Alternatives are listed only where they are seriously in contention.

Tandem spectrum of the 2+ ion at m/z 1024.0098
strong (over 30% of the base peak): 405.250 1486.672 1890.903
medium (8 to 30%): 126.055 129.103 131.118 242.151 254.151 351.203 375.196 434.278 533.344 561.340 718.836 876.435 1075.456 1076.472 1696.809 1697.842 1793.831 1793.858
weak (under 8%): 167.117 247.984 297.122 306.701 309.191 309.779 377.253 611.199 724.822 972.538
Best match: VGPPPLPSGGLPGTENSDEAR
Certainty: probable, 90%
Formula: C87H139N25O32
Share of listed intensity explained: 66%
Cleavages seen: 6 of 20
From protein: Uncharacterized protein (BRADI_1g25430v3, A0A2K2DL14)
Protein positions: 128-148
Species: Brachypodium distachyon
Order taken from the database: V1-G2, P5-L6, P7-L11, P12-D18, E19-R21
Matched peaks: 1486.67 -> y15; 1890.90 -> y19; 405.25 -> int. PPPL; 1793.86 -> y18; 561.34 -> b6; 129.10 -> a2; 1075.46 -> y10; 1696.81 -> y17; 351.20 -> b4; 254.15 -> b3; 375.20 -> y3; 533.34 -> a6; 972.54 -> b11

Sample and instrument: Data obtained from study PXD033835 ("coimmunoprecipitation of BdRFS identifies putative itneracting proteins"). The analysed material came from Brachypodium distachyon. The study looks for proteins that interact with the Brachypodium distachyon Regulator of Stress and Flowering protein (BdRFS) in healthy leaf tissue. An N-terminally His-SUMO-tagged BdRFS, truncated by its first 45 residues to make it soluble, was used as bait for co-immunoprecipitation, and the eluted proteins were identified by LC-MS/MS. The sample: material: leaf; health: healthy; extract: co-immunoprecipitation eluate, in-gel trypsin digest. Cleaved with trypsin. Source instrument: Q Exactive HF. Charge deconvolution was applied to those fragments whose charge was readable.